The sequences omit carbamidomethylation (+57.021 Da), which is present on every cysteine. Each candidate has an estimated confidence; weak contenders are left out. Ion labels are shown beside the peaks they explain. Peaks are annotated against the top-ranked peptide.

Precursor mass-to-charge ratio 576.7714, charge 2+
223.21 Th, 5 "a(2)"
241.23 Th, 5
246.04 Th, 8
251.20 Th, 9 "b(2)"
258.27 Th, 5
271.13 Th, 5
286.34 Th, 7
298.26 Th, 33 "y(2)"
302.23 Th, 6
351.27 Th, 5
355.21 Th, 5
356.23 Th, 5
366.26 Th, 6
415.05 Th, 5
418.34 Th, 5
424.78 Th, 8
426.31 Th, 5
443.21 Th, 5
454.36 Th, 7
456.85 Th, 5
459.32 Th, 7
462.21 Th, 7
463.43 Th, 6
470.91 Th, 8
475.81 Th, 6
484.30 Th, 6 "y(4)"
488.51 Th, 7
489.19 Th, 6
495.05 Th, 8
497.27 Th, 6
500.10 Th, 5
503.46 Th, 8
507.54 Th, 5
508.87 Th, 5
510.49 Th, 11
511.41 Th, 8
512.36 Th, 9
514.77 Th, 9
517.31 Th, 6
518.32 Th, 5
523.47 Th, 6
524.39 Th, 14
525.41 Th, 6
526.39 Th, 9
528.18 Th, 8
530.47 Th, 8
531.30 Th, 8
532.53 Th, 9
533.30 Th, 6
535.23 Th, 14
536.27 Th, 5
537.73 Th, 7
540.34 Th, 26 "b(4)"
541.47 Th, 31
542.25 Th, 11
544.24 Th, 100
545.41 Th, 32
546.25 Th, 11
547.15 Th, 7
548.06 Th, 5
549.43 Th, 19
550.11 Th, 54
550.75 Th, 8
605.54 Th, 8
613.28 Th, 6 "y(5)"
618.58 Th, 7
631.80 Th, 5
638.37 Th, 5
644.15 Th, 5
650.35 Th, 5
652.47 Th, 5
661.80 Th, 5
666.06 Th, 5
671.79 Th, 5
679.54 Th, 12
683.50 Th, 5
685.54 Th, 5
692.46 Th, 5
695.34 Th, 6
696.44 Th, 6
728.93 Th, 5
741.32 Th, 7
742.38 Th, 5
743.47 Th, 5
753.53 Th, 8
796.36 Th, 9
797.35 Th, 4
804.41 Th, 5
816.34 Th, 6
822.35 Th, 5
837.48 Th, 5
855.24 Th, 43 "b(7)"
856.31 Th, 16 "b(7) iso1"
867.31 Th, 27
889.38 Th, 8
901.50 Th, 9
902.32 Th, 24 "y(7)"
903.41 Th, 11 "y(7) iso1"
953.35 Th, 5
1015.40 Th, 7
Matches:
1. HLCEEADIR(+10) 80%
Measured neutral mass: 1151.528 Da

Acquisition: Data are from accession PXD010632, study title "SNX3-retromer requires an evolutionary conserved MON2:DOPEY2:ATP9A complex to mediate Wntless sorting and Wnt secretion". The specimen is from Homo sapiens. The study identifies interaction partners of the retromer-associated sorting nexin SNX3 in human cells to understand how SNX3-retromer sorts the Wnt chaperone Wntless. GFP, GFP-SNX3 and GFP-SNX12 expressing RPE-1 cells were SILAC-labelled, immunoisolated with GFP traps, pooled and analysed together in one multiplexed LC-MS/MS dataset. Sample conditions: strain: RPE-1; material: cell lysate; extract: GFP nanotrap immunoprecipitation; silac channels: GFP (light), GFP-SNX3 (medium), GFP-SNX12 (heavy). The sample was digested using trypsin. Acquired on LTQ Orbitrap Velos with CID. Fragment masses are of low resolution, good to about 0.5 m/z.